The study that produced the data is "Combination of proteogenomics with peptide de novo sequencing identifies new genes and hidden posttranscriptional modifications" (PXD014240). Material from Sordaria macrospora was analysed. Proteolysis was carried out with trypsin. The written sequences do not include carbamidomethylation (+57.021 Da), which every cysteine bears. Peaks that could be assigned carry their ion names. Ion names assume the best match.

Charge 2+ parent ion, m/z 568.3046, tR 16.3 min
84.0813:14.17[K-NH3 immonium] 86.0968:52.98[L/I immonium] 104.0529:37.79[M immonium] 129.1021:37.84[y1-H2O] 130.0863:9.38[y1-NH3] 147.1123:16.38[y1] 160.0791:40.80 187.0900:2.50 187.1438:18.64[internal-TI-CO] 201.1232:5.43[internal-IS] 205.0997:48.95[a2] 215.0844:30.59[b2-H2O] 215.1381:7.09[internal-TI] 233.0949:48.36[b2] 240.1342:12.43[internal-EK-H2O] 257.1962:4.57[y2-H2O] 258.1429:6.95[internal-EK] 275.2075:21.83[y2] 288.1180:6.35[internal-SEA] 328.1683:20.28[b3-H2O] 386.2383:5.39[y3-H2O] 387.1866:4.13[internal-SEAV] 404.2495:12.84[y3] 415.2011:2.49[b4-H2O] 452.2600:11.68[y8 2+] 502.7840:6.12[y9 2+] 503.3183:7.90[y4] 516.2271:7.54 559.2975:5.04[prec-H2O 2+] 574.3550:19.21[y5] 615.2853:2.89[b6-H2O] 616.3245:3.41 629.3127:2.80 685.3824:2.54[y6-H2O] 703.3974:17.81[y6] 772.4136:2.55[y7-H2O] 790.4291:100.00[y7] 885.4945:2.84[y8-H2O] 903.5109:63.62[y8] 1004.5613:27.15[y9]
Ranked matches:
1. MTISEAVEKK	99%
Mods: none; Calculated mass: 1134.5955 Da; Precursor mass error: -0.7 ppm; Matched intensity: 92%; Backbone bonds with an ion: 9 of 9; Source protein: glycine--tRNA ligase (SMACR_08842, A0A8S8ZGD1); Protein positions: 384-393; Taxon: Sordaria macrospora